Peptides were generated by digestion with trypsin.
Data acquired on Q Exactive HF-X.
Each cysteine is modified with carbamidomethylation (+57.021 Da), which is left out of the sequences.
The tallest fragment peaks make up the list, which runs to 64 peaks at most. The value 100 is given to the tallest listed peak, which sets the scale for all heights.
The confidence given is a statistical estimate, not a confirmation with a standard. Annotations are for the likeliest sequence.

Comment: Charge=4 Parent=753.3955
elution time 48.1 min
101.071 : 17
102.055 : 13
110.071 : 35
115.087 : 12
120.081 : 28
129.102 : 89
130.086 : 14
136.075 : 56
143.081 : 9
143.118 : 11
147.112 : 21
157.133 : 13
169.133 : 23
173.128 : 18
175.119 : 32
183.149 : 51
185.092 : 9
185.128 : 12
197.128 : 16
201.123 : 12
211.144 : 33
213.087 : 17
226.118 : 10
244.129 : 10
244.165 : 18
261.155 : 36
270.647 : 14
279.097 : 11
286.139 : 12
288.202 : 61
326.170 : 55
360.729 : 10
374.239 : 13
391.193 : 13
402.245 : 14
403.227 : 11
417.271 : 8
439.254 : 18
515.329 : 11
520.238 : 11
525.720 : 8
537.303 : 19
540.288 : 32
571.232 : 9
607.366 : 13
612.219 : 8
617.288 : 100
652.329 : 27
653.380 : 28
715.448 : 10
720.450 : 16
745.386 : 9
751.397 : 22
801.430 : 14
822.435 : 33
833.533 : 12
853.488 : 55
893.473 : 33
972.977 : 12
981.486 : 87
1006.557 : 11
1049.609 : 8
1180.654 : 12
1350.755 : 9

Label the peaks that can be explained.
y(1) 175.119; y(2) 288.202; y(3) 403.227; y(4) 540.288; y(4)^2+ 270.647; y(7) 853.488; y(9) 1049.609; b(5) 607.366; b(6) 720.450; b(6)^2+ 360.729; b(7) 833.533; b(7)^2+ 417.271; b(10) 1180.654; b(12) 1350.755; b(14)^2+ 801.430; b(18)^2+ 981.486; b(18)-NH3^2+ 972.977; int. DGL 286.139; imm. H 110.071

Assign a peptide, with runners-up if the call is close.
TRHVIIIMTDGLHNMGGDPVTVIHDIR - secure, 99%

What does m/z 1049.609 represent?
The peak at m/z 1049.609 comes from y(9), that is, the last 9 residues (PVTVIHDIR), charge 1+.

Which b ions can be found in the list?
b5, b6, b7, b10, b12, b14 and b18.